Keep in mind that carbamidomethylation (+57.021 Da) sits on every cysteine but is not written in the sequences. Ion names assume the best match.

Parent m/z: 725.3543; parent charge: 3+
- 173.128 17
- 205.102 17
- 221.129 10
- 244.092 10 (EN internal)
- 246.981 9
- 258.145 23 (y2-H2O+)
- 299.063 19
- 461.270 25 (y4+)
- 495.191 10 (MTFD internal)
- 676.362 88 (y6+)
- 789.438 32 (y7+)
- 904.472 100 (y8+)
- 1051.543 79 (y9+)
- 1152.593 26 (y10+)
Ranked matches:
- TM[Oxidation]KENLASMTFDLSQGKEK: 0.65
- TMKENLASM[Oxidation]TFDLSQGKEK: 0.25
From protein: Dihydroxy-acid dehydratase (ilvD, A0A060HN71)
Location: 346-364

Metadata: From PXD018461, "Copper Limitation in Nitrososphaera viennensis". In terms of species, the sample is from Nitrososphaera viennensis EN76. The sample: strain: EN76; material: cells; treatment: copper limitation (TETA chelator); time: 13 days; extract: TRIzol protein extract. Digestion: trypsin. The instrument was Q Exactive Plus. Note that fragments of known charge are reported as if singly charged.